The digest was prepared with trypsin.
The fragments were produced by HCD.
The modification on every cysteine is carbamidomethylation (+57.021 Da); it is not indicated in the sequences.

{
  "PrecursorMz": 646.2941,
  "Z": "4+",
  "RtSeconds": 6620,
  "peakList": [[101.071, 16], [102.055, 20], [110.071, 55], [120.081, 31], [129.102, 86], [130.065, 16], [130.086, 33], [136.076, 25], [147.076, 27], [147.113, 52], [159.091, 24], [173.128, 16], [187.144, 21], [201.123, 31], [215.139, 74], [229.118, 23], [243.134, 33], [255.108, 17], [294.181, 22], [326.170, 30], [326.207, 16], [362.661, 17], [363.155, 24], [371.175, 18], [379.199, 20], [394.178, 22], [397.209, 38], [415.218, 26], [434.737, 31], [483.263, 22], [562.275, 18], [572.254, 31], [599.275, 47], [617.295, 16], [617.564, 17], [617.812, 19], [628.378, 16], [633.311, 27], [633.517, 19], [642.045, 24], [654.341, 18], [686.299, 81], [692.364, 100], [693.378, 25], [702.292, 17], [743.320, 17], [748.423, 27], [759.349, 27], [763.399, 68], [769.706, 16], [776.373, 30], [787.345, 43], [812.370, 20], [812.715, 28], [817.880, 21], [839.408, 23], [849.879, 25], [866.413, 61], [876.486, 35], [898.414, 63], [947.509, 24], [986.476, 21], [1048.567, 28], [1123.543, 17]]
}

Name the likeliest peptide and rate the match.
DRWNNTPM(+15.99)DEALHFGHHDVFK (99%)

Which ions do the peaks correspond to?
147.113 (y1), 294.181 (y2), 839.408 (y7), 986.476 (y8), 1123.543 (y9), 562.275 (y9²⁺), 654.341 (y11²⁺), 776.373 (y13²⁺), 849.879 (y14²⁺), 898.414 (y15²⁺), 599.275 (y15³⁺), 572.254 (b4), 686.299 (b5), 787.345 (b6), 394.178 (b6²⁺), 129.102 (y1-H2O), 130.086 (y1-NH3), 866.413 (y15-CH4SO²⁺), 255.108 (b2-NH3), 759.349 (a6), 642.045 (precursor-NH3⁴⁺), 102.055 (imm(E)), 110.071 (imm(H)), 120.081 (imm(F)), 159.091 (imm(W))